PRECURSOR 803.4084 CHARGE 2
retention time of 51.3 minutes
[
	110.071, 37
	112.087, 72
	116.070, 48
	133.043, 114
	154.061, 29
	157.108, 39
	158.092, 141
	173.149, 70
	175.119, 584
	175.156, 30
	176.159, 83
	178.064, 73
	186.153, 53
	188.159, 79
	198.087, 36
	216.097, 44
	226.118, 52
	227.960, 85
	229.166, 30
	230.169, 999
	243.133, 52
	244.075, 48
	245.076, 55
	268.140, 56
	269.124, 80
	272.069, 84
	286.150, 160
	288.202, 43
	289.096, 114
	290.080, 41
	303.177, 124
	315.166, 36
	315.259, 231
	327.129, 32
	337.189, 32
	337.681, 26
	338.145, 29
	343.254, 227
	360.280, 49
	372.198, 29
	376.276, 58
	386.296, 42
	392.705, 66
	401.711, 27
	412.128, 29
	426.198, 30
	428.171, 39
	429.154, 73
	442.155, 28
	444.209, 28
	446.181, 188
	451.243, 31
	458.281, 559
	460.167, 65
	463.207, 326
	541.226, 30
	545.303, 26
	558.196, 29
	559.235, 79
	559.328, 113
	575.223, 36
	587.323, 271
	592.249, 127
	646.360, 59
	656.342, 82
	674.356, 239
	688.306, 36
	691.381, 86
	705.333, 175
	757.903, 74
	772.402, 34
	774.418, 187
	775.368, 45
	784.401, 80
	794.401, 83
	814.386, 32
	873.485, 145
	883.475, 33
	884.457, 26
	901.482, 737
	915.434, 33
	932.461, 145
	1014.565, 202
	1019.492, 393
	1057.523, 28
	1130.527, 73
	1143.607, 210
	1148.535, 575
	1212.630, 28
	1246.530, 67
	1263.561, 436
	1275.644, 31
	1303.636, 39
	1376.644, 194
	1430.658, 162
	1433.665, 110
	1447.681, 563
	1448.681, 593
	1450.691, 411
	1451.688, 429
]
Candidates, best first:
  [TMT6plex]-LDESQVIEC[Carbamidomethyl]QR [almost certain]
Modified residues: a TMT 6/10/11-plex tag on the N-terminus and carbamidomethylation on C9
Elemental formula: C63[13C]4H113N18[15N]O24S
Error: -0.5 ppm
Matched intensity: 65%
Bonds covered: 9 of 10
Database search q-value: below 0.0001
Precursor neutral mass: 1604.802 Da
Order not shown by the fragments: Q5-V6
Ion assignments:
- immonium R-NH3, 112.087
- immonium C(cam), 133.043
- y1-H2O, 157.108
- y1-NH3, 158.092
- y1, 175.119
- internal SQ-H2O, 198.087
- internal SQ, 216.097
- tag ion, 230.169
- internal IE, 243.133
- internal DE, 245.076
- internal EC[Carbamidomethyl]-H2O, 272.069
- y2-NH3, 286.150
- internal C[Carbamidomethyl]Q, 289.096
- internal EC[Carbamidomethyl], 290.080
- y2, 303.177
- internal SQV, 315.166
- a1, 315.259
- b1, 343.254
- internal ESQV, 444.209
- y3-NH3, 446.181
- b2, 458.281
- internal DESQ, 460.167
- y3, 463.207
- a3, 559.328
- y4-NH3, 575.223
- b3, 587.323
- y4, 592.249
- a4, 646.360
- b4-H2O, 656.342
- b4, 674.356
- y5-NH3, 688.306
- y5, 705.333
- b5-H2O, 784.401
- precursor-H2O++, 794.401
- a6, 873.485
- b6-H2O, 883.475
- b6-NH3, 884.457
- b6, 901.482
- y7-NH3, 915.434
- y7, 932.461
- b7, 1014.565
- y8, 1019.492
- y9-H2O, 1130.527
- b8, 1143.607
- y9, 1148.535
- y10-NH3, 1246.530
- y10, 1263.561
- a9, 1275.644
- b9, 1303.636

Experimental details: The biological source of the sample is Drosophila melanogaster. Sample conditions: material: embryos; time: 18-24 h after egg laying; extract: anti-HA immunoprecipitation; mixed conditions: BRWD3-HA IP and Oregon-R control IP, 3 replicates each. Cleaved with trypsin. Data were collected with HCD fragmentation on Orbitrap Fusion.